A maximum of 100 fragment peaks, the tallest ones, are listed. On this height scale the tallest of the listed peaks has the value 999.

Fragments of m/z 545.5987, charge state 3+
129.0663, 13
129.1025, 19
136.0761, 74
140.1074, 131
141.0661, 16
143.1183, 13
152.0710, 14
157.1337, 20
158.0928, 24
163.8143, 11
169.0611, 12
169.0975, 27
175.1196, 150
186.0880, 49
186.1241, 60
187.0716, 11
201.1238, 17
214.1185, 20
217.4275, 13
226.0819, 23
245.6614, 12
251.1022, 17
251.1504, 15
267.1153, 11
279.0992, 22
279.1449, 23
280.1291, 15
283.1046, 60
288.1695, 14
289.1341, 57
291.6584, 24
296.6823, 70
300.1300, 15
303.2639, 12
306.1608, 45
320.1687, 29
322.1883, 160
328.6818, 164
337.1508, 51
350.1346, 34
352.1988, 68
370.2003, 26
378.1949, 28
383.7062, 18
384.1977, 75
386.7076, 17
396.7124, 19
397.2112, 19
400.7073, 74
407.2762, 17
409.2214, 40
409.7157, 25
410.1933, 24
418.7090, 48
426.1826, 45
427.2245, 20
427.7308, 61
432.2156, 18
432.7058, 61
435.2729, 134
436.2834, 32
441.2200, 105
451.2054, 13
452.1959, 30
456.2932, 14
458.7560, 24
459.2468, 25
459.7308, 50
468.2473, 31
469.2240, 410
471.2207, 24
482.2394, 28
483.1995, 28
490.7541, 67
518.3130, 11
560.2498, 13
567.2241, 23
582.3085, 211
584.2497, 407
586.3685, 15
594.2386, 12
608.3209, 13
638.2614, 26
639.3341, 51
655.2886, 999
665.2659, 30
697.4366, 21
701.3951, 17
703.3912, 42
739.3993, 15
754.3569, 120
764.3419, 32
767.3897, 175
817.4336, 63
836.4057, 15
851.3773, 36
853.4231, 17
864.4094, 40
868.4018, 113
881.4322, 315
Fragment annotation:
| m/z | ion |
|---|---|
| 136.0761 | imm Y |
| 157.1337 | a_1 |
| 158.0928 | y_1-NH3 |
| 175.1196 | y_1 |
| 186.0880 | int. GQ |
| 186.1241 | int. NV-CO |
| 187.0716 | int. AD |
| 214.1185 | int. NV |
| 251.1022 | int. DY-CO |
| 251.1504 | int. HI |
| 279.0992 | int. DY |
| 289.1341 | y_2-NH3 |
| 291.6584 | b_4 2+ |
| 300.1300 | int. GQN |
| 306.1608 | y_2 |
| 320.1687 | b_5 2+ |
| 322.1883 | b_2 |
| 350.1346 | int. ADY |
| 384.1977 | b_6 2+ |
| 407.2762 | a_3 |
| 432.2156 | b_7-H2O 2+ |
| 432.7058 | b_7-NH3 2+ |
| 435.2729 | b_3 |
| 441.2200 | b_7 2+ |
| 452.1959 | y_3-NH3 |
| 469.2240 | y_3 |
| 482.2394 | b_8-NH3 2+ |
| 490.7541 | b_8 2+ |
| 518.3130 | b_4-CH4SO |
| 567.2241 | y_4-NH3 |
| 582.3085 | b_4 |
| 584.2497 | y_4 |
| 638.2614 | y_5-NH3 |
| 639.3341 | b_5 |
| 655.2886 | y_5 |
| 703.3912 | b_6-CH4SO |
| 739.3993 | a_6 |
| 754.3569 | y_6 |
| 767.3897 | b_6 |
| 817.4336 | b_7-CH4SO |
| 851.3773 | y_7-NH3 |
| 864.4094 | b_7-NH3 |
| 868.4018 | y_7 |
| 881.4322 | b_7 |
Ranked matches: {"K(prop)HIM(ox)GQNVADYMR": "more likely than not", "(prop)-KHIM(ox)GQNVADYMR": "less likely"}
The doubt is over which residue is modified.
Protein: Large ribosomal subunit protein uL18 (RPL5, P46777); Taxon: Homo sapiens; Precursor neutral mass: 1633.774 Da

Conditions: This sample is of Homo sapiens origin. Conditions of this sample: strain: U2OS; material: cells (histone gel bands from total extract). The digesting enzyme was trypsin. Mass spectrometer: Q Exactive HF. Fragmentation method: HCD.